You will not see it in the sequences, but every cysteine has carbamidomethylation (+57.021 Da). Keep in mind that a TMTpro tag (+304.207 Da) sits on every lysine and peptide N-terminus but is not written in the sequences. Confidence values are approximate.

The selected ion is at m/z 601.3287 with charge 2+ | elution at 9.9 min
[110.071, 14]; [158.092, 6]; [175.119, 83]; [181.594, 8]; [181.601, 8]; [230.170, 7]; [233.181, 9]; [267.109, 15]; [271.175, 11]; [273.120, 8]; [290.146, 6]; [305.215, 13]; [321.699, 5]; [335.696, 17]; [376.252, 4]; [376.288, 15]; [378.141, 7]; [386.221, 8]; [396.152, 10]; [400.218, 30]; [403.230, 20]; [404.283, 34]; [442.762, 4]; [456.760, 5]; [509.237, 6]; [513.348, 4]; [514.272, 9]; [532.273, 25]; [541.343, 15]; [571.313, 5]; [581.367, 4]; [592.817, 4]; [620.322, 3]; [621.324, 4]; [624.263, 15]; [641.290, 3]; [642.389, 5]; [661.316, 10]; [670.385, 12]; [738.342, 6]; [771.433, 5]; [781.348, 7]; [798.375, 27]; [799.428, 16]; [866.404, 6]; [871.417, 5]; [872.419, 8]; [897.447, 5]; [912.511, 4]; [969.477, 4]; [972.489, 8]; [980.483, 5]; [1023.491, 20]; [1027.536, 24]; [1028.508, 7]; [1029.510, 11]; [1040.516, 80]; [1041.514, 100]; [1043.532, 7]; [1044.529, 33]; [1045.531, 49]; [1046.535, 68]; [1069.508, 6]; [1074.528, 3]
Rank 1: VHEEIDR (0.60) / VHEELDR (0.40)
Precursor neutral mass: 1200.643 Da
Identified fragments, taking the likeliest candidate:
175.119 → y1 +R
290.146 → y2 +D
403.230 → y3 +I
532.273 → y4 +E
661.316 → y5 +E
798.375 → y6 +H
404.283 → b1 +V
541.343 → b2 +H
670.385 → b3 +E
799.428 → b4 +E
400.218 → b4 2+
912.511 → b5 +I
456.760 → b5 2+
1027.536 → b6 +D
514.272 → b6 2+
158.092 → y1-NH3
273.120 → y2-NH3
781.348 → y6-NH3
376.288 → a1
513.348 → a2
642.389 → a3
771.433 → a4
592.817 → precursor-NH3 2+
378.141 → HEE-H2O internal
396.152 → HEE internal
509.237 → HEEI internal
110.071 → H immonium
305.215 → whole tag

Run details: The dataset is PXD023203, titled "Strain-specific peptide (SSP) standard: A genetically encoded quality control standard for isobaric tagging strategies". Organism of origin: Mus musculus. The sample: material: liver; mixed channels: liver from 8 mouse strains (129S1/SvImJ, A/J, C57BL/6J, CAST/EiJ, NOD/ShiLtJ, NZO/HlLtJ, PWK/PhJ, WSB/EiJ). Enzymatic digestion was performed using trypsin. Instrument: Orbitrap Eclipse (fragmentation by HCD).